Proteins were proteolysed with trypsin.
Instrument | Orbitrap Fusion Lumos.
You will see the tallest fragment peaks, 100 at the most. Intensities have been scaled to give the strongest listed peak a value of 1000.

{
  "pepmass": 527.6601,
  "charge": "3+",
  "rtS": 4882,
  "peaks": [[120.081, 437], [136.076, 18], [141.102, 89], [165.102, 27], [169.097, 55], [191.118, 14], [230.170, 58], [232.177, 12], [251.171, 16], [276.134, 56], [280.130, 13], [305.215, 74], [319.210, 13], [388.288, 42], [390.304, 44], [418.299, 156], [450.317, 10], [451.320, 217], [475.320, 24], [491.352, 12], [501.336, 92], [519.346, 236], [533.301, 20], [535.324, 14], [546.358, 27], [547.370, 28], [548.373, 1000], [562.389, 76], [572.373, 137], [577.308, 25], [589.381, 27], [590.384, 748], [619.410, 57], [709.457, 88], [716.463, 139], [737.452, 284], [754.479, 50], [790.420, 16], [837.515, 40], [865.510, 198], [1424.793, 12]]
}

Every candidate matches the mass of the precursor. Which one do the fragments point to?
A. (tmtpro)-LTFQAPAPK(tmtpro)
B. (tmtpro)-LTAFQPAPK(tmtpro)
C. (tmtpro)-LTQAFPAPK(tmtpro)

Chosen: B ((tmtpro)-LTAFQPAPK(tmtpro)).

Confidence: secure
Matched peaks: 548.373 is y2, 590.384 is b3, 120.081 is immonium F, 737.452 is b4, 519.346 is b2, 451.320 is y1, 865.510 is b5, 418.299 is b1, 716.463 is y4, 572.373 is b3-H2O, 501.336 is b2-H2O, 141.102 is int(PA-CO), 709.457 is a4, 562.389 is a3, 305.215 is tag ion, 619.410 is y3, 276.134 is int(FQ), 169.097 is int(PA), 390.304 is a1, 837.515 is a5, 491.352 is a2